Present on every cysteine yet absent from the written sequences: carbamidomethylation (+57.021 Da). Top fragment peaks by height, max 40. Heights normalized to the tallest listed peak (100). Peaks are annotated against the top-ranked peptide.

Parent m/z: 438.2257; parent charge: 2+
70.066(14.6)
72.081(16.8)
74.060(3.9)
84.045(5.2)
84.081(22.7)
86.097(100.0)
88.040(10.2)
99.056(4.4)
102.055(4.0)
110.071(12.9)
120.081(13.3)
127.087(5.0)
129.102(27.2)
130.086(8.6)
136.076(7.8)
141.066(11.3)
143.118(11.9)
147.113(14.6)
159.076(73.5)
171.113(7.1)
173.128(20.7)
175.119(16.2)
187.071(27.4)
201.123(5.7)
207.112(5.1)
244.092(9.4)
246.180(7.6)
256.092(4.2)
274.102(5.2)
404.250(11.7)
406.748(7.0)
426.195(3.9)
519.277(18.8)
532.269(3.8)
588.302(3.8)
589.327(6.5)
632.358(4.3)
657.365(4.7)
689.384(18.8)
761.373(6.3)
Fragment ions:
y1 +K: 147.11
y2 +V: 246.18
y4 +GT: 404.25
y5 +D: 519.28
y6 +I: 632.36
y7 +G: 689.38
b2 +DA: 187.07
b3 +G: 244.09
y1-H2O: 129.10
y1-NH3: 130.09
a1: 88.04
a2: 159.08
int GI-CO: 143.12
int GI: 171.11
int TV-CO: 173.13
int TV: 201.12
int DGT-H2O: 256.09
int DGT: 274.10
immonium V: 72.08
immonium T: 74.06
immonium K-NH3: 84.08
immonium L/I: 86.10
Interpretation: DAGIDGTVK (prob. 99%)
Cleavages seen: 6 of 8
Taxon: Dreissena polymorpha
Measured neutral mass: 874.437 Da
Residues whose order the peaks leave open: D1-A2, G6-T7

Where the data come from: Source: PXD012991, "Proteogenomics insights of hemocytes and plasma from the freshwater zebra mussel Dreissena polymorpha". The specimen is from Dreissena polymorpha. Cleaved with trypsin. The experiment used Q Exactive as its mass spectrometer.